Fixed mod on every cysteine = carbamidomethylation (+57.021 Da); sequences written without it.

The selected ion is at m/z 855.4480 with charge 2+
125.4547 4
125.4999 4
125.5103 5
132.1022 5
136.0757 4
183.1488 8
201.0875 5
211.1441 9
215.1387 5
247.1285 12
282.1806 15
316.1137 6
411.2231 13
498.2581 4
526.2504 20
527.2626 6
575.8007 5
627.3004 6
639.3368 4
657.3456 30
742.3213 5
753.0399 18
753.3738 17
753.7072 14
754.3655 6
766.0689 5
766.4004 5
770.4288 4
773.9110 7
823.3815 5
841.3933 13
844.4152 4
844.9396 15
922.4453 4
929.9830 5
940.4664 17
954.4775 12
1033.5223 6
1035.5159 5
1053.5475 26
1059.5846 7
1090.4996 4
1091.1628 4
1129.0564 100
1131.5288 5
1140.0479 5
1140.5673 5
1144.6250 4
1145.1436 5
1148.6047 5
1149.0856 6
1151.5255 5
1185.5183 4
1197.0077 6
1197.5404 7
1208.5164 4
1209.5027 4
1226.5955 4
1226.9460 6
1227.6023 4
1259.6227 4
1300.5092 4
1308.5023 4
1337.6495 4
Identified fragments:
132.1022,y1 +I
247.1285,y2 +D
657.3456,y6
770.4288,y7 +L
841.3933,b8
940.4664,b9 +V
1053.5475,b10 +L
639.3368,y6-18
823.3815,b8-18
922.4453,b9-18
282.1806,PLA internal
316.1137,AED internal
411.2231,PLAE internal
498.2581,PTADL internal
526.2504,PLAED internal
627.3004,PTADLE internal
First choice: VPTADLEDVLPLAEDI
Estimated probability: 90%
Monoisotopic mass: 1708.8771 Da
Precursor error: +2.5 ppm
Explained intensity: 32%
Protein match: Vitamin D-binding protein (GC, P02774)
Residues: 243-258
Taxon: Homo sapiens

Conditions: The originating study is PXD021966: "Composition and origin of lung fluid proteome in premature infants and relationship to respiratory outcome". Sample from Homo sapiens. Experimental condition: material: tracheal aspirate; clinical group: intubated premature infant with lung injury. The protein sample was treated with trypsin for digestion. Spectra from Q Exactive, fragmentation method HCD.